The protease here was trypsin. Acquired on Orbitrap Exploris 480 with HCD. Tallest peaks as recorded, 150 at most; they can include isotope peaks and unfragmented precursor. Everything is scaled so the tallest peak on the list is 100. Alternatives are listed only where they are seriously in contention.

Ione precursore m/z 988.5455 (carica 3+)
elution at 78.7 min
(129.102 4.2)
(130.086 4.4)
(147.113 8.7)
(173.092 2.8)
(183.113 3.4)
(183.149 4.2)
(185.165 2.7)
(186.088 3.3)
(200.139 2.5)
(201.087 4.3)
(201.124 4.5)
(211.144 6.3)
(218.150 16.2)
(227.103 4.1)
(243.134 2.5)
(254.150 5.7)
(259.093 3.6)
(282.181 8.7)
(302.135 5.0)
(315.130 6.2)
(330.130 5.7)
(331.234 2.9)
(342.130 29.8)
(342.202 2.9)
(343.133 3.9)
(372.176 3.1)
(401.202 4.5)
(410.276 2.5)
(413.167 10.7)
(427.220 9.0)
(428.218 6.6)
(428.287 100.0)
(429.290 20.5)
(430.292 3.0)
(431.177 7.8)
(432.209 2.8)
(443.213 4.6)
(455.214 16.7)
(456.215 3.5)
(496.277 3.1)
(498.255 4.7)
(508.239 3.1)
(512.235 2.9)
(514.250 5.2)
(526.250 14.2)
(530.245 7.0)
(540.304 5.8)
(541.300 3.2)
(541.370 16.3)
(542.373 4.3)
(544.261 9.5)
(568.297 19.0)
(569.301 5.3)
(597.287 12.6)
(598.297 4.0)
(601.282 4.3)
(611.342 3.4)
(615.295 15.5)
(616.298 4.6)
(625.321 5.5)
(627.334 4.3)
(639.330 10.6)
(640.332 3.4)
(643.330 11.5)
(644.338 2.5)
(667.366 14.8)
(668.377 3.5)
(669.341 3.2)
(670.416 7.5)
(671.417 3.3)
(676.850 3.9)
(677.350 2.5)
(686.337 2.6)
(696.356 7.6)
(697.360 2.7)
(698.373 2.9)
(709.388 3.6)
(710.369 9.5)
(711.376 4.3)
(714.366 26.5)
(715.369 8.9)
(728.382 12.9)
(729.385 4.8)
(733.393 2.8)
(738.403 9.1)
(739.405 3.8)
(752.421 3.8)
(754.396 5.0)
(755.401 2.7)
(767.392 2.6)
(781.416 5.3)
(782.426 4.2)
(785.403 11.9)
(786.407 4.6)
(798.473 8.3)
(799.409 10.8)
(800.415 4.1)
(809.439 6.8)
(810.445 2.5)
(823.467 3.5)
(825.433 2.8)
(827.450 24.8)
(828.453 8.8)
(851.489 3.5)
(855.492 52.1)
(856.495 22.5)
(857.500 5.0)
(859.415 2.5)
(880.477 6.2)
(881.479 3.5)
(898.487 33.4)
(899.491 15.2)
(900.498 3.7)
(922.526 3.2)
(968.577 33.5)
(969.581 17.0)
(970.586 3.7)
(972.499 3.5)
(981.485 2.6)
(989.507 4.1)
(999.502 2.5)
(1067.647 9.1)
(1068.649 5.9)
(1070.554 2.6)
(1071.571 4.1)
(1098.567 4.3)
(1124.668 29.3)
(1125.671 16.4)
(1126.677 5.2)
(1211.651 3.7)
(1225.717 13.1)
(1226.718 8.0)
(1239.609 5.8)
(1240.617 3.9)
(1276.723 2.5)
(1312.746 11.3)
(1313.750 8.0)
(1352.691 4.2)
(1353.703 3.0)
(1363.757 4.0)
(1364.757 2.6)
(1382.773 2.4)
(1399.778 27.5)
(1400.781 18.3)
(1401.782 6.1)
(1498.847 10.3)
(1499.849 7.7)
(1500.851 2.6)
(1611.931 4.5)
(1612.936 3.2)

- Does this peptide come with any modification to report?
  None to report.

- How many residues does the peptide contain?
  It contains 29 residues.

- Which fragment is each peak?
  147.113 y1
218.150 y2
331.234 y3
428.287 y4
541.370 y5
670.416 y6
798.473 y7
855.492 y8
968.577 y9
1067.647 y10
1124.668 y11
1225.717 y12
1312.746 y13
1399.778 y14
1498.847 y15
1611.931 y16
201.124 b2
401.202 b4
530.245 b5
643.330 b6
714.366 b7
827.450 b8
898.487 b9
1239.609 b12
1352.691 b13
129.102 y1-H2O
130.086 y1-NH3
200.139 y2-H2O
410.276 y4-H2O
183.113 b2-H2O
254.150 b3-H2O
512.235 b5-H2O
625.321 b6-H2O
696.356 b7-H2O
809.439 b8-H2O
880.477 b9-H2O
173.092 internal-TA
183.149 internal-LP-CO
186.088 internal-GQ
201.087 internal-AE
211.144 internal-LP
227.103 internal-PE
243.134 internal-EL
259.093 internal-EE
282.181 internal-LAP
302.135 internal-TAE
315.130 internal-GQE
330.130 internal-AEE
342.130 internal-PED
342.202 internal-DIL
372.176 internal-EEL
413.167 internal-APED
431.177 internal-TAEE
443.213 internal-AEEL
455.214 internal-PEDI
568.297 internal-PEDIL
667.366 internal-PEDILV
343.133 internal-PED iso1
429.290 y4 iso1
430.292 y4 iso2
456.215 internal-PEDI iso1
542.373 y5 iso1
569.301 internal-PEDIL iso1
644.338 b6 iso1
671.417 y6 iso1
697.360 b7-H2O iso1
715.369 b7 iso1
810.445 b8-H2O iso1
828.453 b8 iso1
856.495 y8 iso1
857.500 y8 iso2
881.479 b9-H2O iso1
899.491 b9 iso1
900.498 b9 iso2
969.581 y9 iso1
970.586 y9 iso2
1068.649 y10 iso1
1125.671 y11 iso1
1126.677 y11 iso2
1226.718 y12 iso1
1240.617 b12 iso1
1313.750 y13 iso1
1353.703 b13 iso1
1400.781 y14 iso1
1401.782 y14 iso2
1499.849 y15 iso1
1500.851 y15 iso2
1612.936 y16 iso1

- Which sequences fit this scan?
  VTAEELALAPEDILVSSTGVIGQELPLAK, 99%